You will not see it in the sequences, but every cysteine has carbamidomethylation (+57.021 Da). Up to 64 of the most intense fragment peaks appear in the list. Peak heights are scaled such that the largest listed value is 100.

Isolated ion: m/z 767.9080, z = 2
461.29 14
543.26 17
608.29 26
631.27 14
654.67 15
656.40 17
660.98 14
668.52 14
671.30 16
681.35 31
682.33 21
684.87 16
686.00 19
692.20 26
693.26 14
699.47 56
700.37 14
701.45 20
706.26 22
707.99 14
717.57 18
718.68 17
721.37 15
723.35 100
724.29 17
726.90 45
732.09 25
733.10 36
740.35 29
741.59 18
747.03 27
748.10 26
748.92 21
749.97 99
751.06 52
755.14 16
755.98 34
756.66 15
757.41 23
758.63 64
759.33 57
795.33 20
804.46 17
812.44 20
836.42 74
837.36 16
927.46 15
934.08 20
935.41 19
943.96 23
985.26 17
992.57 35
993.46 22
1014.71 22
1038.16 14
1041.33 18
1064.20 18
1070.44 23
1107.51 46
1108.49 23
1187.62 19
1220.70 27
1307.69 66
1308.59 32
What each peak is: 461.29 is y4 | 608.29 is y5 +F | 723.35 is y6 +D | 836.42 is y7 +L | 935.41 is y8 +V | 992.57 is y9 +G | 1107.51 is y10 +D | 1220.70 is y11 +L | 1307.69 is y12 +S | 543.26 is b5 | 699.47 is b7 +GV | 812.44 is b8 +L | 927.46 is b9 +D | 1187.62 is b11 +FL | 681.35 is b7-H2O | 795.33 is b8-NH3 | 758.63 is prec-H2O^2 | 700.37 is b7 13C | 724.29 is y6 13C | 837.36 is y7 13C | 993.46 is y9 13C | 1108.49 is y10 13C | 1308.59 is y12 13C
Possible identities:
- NLSLDGVLDFLNSK [confident]
Modifications: none
Error: -1.6 ppm
Matched intensity: 44%
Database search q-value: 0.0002
Precursor neutral mass: 1533.801 Da
Stretches of unproven order: N1-L2, N12-K14

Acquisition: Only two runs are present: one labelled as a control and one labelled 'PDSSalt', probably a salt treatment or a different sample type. The protease here was trypsin. Frag. method: CID. Low-resolution MS/MS; allow 0.5 m/z on fragment masses.